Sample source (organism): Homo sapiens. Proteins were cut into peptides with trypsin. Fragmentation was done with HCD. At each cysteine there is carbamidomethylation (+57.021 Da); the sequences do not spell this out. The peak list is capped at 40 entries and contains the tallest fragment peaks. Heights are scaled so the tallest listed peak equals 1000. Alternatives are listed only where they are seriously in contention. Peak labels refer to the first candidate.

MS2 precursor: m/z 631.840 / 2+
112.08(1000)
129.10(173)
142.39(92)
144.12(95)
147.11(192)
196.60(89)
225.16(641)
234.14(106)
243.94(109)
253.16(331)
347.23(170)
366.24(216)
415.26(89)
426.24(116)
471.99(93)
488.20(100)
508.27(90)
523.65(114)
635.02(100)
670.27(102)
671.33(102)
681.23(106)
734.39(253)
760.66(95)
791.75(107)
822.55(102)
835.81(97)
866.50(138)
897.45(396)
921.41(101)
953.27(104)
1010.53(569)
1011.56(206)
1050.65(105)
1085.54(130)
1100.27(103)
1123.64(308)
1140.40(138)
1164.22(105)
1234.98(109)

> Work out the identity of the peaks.
y1 +K	147.11
y2 +S	234.14
y3 +L	347.23
y6 +SNW	734.39
y7 +Y	897.45
y8 +L	1010.53
b2 +[Acetyl]-PI	253.16
b3 +L	366.24
y1-H2O	129.10
a1	112.08
a2	225.16

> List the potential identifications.
[Acetyl]-PILYSNWLSK [near certain]

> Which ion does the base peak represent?
It is a1 at m/z 112.08: the first residue (P), charge 1+, minus CO.

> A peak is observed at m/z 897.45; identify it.
m/z 897.45 represents y7, namely the last 7 residues (YSNWLSK), charge 1+.

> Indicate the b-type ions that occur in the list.
b2 and b3.

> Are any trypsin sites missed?
There are none.